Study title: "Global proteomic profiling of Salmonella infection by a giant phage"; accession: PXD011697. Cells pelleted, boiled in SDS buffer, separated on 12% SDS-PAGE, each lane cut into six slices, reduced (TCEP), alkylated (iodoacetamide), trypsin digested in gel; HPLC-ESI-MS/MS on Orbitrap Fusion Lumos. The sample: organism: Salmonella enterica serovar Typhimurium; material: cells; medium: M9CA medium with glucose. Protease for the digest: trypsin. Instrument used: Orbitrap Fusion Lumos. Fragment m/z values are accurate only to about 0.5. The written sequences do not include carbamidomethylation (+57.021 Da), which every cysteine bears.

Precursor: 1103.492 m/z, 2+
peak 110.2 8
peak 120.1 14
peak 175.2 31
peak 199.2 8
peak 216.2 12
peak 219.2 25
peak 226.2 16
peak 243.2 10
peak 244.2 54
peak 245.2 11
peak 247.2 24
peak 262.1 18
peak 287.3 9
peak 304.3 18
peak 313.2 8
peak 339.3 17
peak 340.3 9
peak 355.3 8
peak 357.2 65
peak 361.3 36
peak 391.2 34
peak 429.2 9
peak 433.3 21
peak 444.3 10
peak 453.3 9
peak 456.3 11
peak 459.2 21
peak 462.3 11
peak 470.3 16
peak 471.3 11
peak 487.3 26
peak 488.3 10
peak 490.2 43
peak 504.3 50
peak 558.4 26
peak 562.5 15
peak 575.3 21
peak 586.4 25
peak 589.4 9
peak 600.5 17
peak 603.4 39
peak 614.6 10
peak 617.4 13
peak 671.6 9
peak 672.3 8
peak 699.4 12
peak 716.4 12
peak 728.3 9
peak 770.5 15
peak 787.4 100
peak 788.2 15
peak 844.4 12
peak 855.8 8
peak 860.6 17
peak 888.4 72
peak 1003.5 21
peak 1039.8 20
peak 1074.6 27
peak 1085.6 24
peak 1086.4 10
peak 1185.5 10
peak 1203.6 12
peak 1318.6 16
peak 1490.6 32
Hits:
- VFNELIGDDEADTPQEEER, 99%
Chemical formula: C92H140N24O39
Theoretical neutral mass: 2204.9710 Da
Intensity explained: 50%
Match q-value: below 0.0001
Residues the ladder does not order: V1-F2, G7-E10, A11-D12, P14-E16
Marked peaks: y1 = 175.2, y2 = 304.3, y3 = 433.3, y6 = 787.4, y7 = 888.4, y9 = 1074.6, y13 = 1490.6, b2 = 247.2, b3 = 361.3, b4 = 490.2, b5 = 603.4, b6 = 716.4, y6-NH3 = 770.5, b5-NH3 = 586.4, b6-NH3 = 699.4, a2 = 219.2, a4 = 462.3, a5 = 575.3, a8 = 860.6, y8 or b9 = 1003.5, y10 or b11 = 1203.6, y11 or b12 = 1318.6, imm. F = 120.1, y6 isotope = 788.2